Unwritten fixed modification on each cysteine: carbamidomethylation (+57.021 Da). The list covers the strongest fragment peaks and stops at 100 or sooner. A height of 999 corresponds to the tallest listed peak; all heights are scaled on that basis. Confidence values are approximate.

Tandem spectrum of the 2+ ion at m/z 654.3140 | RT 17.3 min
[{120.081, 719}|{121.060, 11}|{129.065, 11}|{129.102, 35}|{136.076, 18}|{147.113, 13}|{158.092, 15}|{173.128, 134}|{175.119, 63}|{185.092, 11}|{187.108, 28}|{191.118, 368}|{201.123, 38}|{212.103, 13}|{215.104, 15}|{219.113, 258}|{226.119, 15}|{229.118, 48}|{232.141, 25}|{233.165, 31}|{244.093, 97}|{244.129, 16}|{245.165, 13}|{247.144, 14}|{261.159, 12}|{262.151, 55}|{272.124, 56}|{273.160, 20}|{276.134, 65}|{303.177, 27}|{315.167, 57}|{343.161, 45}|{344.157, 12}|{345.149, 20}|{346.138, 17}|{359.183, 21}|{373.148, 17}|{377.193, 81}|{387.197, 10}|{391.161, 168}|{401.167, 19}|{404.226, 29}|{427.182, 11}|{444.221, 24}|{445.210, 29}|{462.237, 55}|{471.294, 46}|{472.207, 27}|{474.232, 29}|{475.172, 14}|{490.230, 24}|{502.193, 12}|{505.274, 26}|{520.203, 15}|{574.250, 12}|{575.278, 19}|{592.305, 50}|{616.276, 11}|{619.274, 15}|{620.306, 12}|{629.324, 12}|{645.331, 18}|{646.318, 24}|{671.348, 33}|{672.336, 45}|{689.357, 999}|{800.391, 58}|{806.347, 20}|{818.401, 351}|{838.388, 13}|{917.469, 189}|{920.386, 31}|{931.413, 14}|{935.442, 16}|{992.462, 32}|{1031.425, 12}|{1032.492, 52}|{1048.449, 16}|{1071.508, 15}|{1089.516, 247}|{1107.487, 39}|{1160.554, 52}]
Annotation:
120.081  imm. F
129.065  int(AG)
158.092  y_1-NH3
175.119  y_1
185.092  int(PS)
187.108  int(DV-CO)
191.118  a_2
201.123  int(VE-CO)
215.104  int(DV)
219.113  b_2
229.118  int(VE)
232.141  y_2
244.093  int(AGD)
272.124  int(GDV)
276.134  b_3
303.177  y_3
343.161  int(AGDV)
373.148  b_4-H2O
387.197  y_4-NH3
391.161  b_4
401.167  int(GDVE)
404.226  y_4
462.237  a_5
490.230  b_5
505.274  y_5
575.278  y_6-NH3
592.305  y_6
619.274  b_6
671.348  y_7-H2O
672.336  y_7-NH3
689.357  y_7
800.391  y_8-H2O
818.401  y_8
917.469  y_9
1032.492  y_10
1071.508  y_11-H2O
1089.516  y_11
1160.554  y_12
Proposed sequence: FAGDVEPSTTAGR, probability 0.99
PTMs: none
Molecular formula: C55H86N16O21
Calculated monoisotopic mass: 1306.6153 Da
Mass error: -1.4 ppm
Share of listed intensity explained: 80%
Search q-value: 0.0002
Neutral mass: 1306.613 Da
Looks chimeric with: FLQNCATPDSR (2+, m/z 654.80): b_2 261.159, y_2 262.151, y_4 474.232, y_6 646.318, y_7 806.347, y_8 920.386, y_9 1048.449

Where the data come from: Digested with trypsin. Acquisition: HCD on Q Exactive HF.